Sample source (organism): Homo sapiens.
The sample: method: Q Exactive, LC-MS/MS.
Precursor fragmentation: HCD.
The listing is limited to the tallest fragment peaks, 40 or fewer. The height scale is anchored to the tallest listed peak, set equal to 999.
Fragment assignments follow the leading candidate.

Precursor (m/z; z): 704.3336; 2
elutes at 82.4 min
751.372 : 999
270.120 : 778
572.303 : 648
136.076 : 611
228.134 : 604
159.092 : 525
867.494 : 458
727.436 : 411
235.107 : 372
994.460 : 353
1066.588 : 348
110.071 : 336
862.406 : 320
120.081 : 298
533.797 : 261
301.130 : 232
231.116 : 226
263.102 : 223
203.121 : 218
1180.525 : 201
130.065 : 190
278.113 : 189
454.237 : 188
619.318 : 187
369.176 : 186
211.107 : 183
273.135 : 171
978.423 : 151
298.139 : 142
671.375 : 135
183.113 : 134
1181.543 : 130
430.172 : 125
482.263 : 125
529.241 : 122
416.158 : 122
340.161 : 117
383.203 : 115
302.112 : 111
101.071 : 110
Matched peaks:
- imm(Q), 101.071
- imm(H), 110.071
- imm(W), 159.092
- b2-NH3, 211.107
- b2, 228.134
- y2, 270.120
- internal-NW-CO, 273.135
- internal-PAE, 298.139
- internal-NW, 301.130
- internal-WD, 302.112
- internal-PAEA, 369.176
- y3, 383.203
- internal-NWD, 416.158
- internal-WDQ, 430.172
- y4, 454.237
- internal-PAEAI, 482.263
- b4, 529.241
- internal-PAEAIH, 619.318
- y7, 751.372
- y8-NH3, 862.406
- y9, 994.460
- y10, 1180.525
Call: INWDQPAEAIHN - firm, 99%
Modifications: none
Molecular formula: C62H90N18O20
Calculated mass: 1406.6579 Da
Error: -3.7 ppm
Bond coverage: 7 of 11
Protein match: Cytosolic 10-formyltetrahydrofolate dehydrogenase (ALDH1L1, O75891)
Location: 211-222
Species: Homo sapiens
Order not shown by the fragments: I1-N2, P6-E8, H11-N12